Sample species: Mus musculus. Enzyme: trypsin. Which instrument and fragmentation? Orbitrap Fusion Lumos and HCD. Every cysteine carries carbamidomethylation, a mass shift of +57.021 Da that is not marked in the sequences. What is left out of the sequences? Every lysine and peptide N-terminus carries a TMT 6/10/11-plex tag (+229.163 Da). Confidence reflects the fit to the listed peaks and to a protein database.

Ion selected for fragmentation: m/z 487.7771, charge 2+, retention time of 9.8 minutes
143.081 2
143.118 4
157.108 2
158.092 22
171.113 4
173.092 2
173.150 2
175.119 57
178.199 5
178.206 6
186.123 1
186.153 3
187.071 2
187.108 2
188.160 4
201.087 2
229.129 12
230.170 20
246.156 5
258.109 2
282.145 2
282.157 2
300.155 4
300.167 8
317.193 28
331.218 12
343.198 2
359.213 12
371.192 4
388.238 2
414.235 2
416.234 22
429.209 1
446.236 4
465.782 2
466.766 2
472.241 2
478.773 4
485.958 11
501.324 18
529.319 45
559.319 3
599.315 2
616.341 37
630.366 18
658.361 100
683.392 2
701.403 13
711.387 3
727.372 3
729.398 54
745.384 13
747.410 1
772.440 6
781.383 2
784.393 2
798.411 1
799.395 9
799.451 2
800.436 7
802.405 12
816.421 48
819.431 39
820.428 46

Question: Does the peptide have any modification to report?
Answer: No reportable modification.

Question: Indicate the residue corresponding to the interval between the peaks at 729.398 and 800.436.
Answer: The separation is 71.038, consistent with alanine (A) at residue mass 71.037.

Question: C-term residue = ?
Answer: R = arginine.

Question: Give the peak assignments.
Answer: y1 (175.119), y2 (246.156), y3 (317.193), y4 (446.236), y5 (559.319), y6 (616.341), b1 (359.213), b2 (416.234), b3 (529.319), b4 (658.361), b5 (729.398), b6 (800.436), y1-H2O (157.108), y1-NH3 (158.092), y2-NH3 (229.129), y3-NH3 (300.167), y4-NH3 (429.209), y6-NH3 (599.315), b5-H2O (711.387), a1 (331.218), a2 (388.238), a3 (501.324), a4 (630.366), a5 (701.403), a6 (772.440), prec-H2O^2 (478.773), internal AA (143.081), internal GL-CO (143.118), internal GL (171.113), internal EA-CO (173.092), internal EA (201.087), internal GLE-H2O (282.145), internal GLE (300.155), internal GLEA (371.192), tag ion (230.170)

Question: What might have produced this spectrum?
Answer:
* EGLEAAR (99%)